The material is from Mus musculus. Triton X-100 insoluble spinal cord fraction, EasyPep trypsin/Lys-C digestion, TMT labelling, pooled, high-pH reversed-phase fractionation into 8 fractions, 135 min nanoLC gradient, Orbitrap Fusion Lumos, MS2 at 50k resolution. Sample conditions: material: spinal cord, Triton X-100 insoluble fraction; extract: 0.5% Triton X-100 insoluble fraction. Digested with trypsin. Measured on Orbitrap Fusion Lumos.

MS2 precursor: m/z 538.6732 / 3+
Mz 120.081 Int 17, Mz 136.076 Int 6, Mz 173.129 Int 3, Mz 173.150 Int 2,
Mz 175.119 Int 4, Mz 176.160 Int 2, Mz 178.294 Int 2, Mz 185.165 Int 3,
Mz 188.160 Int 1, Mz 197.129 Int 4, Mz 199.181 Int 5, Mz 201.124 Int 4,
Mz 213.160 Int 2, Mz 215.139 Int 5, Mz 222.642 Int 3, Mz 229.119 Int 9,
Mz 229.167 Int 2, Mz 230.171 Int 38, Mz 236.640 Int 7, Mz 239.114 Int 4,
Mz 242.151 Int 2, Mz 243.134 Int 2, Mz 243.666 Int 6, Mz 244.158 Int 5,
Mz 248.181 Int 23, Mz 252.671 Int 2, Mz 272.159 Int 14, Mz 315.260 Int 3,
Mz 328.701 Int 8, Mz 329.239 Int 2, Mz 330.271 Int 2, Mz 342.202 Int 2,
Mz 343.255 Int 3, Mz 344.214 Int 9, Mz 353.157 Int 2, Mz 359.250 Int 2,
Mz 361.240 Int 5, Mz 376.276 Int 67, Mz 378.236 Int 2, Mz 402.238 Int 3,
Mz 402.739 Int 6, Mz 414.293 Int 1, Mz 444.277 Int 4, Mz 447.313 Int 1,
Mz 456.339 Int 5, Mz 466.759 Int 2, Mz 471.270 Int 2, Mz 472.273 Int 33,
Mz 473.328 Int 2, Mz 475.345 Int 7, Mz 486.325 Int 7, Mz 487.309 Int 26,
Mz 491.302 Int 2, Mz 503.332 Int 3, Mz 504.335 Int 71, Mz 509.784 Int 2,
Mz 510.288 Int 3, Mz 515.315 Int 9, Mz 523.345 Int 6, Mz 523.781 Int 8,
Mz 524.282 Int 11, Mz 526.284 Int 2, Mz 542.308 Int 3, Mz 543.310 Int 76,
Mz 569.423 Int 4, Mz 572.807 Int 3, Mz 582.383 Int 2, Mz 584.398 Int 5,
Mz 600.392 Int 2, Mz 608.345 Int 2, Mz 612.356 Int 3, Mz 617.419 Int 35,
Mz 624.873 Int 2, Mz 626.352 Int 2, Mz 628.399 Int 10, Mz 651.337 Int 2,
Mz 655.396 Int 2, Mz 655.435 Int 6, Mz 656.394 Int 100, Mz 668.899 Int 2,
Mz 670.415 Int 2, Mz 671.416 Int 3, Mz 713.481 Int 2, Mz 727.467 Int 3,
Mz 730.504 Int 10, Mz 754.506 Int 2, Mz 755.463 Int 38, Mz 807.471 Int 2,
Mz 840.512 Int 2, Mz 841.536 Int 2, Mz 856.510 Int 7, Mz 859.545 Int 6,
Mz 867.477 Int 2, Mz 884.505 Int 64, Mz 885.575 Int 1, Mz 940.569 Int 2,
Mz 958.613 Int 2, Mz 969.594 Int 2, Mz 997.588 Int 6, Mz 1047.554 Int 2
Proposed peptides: {"[TMT6plex]-NQALVELLQK[TMT6plex]": "99%"}
Modifications: a TMT 6/10/11-plex tag on the N-terminus and a TMT 6/10/11-plex tag on K10
Precursor mass error: +3.7 ppm
Explained intensity: 73%
Bond coverage: 9 of 9
Source protein: Rho guanine nucleotide exchange factor 2 (Arhgef2, Q60875)
Protein positions: 602-611
Protein's organism: Mus musculus
Order not shown by the fragments: none
Peak identities: int. LV-28 at 185.165, int. VE-28 at 201.124, int. LV at 213.160, int. EL-28 at 215.139, int. VE at 229.119, cleaved tag at 230.171, int. LQ at 242.151, int. EL at 243.134, y2-17^2+ at 244.158, y2^2+ at 252.671, int. LVE at 342.202, b1 at 344.214, y1-17 at 359.250, y1 at 376.276, a2 at 444.277, b2 at 472.273, y2-18 at 486.325, y2-17 at 487.309, y2 at 504.335, a3 at 515.315, b3-17 at 526.284, b3 at 543.310, y3-17 at 600.392, y3 at 617.419, a4 at 628.399, b4 at 656.394, y4-17 at 713.481, a5 at 727.467, y4 at 730.504, b5 at 755.463, y5-18 at 841.536, a6 at 856.510, y5 at 859.545, b6-17 at 867.477, b6 at 884.505, y6 at 958.613, a7 at 969.594, b7 at 997.588